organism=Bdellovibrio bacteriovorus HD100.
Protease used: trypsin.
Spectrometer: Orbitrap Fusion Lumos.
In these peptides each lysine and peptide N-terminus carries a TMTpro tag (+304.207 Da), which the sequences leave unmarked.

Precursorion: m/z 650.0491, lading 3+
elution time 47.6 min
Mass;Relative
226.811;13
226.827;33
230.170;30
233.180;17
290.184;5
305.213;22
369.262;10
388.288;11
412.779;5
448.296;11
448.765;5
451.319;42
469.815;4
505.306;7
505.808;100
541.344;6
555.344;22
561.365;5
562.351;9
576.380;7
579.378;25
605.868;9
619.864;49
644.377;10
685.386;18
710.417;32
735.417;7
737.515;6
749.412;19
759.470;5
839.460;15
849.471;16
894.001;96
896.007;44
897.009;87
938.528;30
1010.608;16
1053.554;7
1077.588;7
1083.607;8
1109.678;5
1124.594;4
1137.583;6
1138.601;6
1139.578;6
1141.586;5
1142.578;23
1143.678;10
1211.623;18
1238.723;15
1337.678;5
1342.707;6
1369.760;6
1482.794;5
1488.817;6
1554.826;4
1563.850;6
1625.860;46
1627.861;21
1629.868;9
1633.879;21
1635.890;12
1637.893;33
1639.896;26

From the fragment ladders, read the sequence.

The 3+ precursor at m/z 650.0491 corresponds to a neutral mass of 1947.125 Da.

For the y series, read from the C-terminus and start from water plus a proton (19.018):
y1 451.319: +432.301 = K(+304.21)
y2 579.378: +128.059 = Q
y3 710.417: +131.039 = M
y4 839.460: +129.043 = E
y5 938.528: +99.068 = V
y6 1053.554: +115.026 = D
y7 1124.594: +71.040 = A
y8 1211.623: +87.029 = S
How far from the last y ion to MH+? 736.51 = K(+304.21) with the terminal +304.21

The b series is read from the N-terminus and starts from a proton (1.007):
b1 737.515: +736.508 = K(+304.21) with the terminal +304.21
b? 1010.608: +273.093 = a mass that would fit S + W
b? 1109.678: +99.070 = V
b? 1238.723: +129.045 = E
b? 1369.760: +131.037 = M
Subtract the last b ion from the whole peptide (MH+, less water): 560.36 = a mass that would fit K(+304.21) + Q

The peptide KSADVEMQK is the match, with a theoretical mass of 1947.128 Da.

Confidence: high
Matched peaks: 305.213 cleaved tag, 369.262 b1²⁺, 412.779 b2²⁺, 448.296 b3²⁺, 451.319 y1, 505.808 b4²⁺, 555.344 b5²⁺, 561.365 y2-H2O, 562.351 y2-NH3, 579.378 y2, 619.864 b6²⁺, 644.377 prec-NH3³⁺, 685.386 b7²⁺, 710.417 y3, 737.515 b1, 749.412 b8²⁺, 839.460 y4, 938.528 y5, 1010.608 b4, 1053.554 y6, 1109.678 b5, 1124.594 y7, 1211.623 y8, 1238.723 b6, 1369.760 b7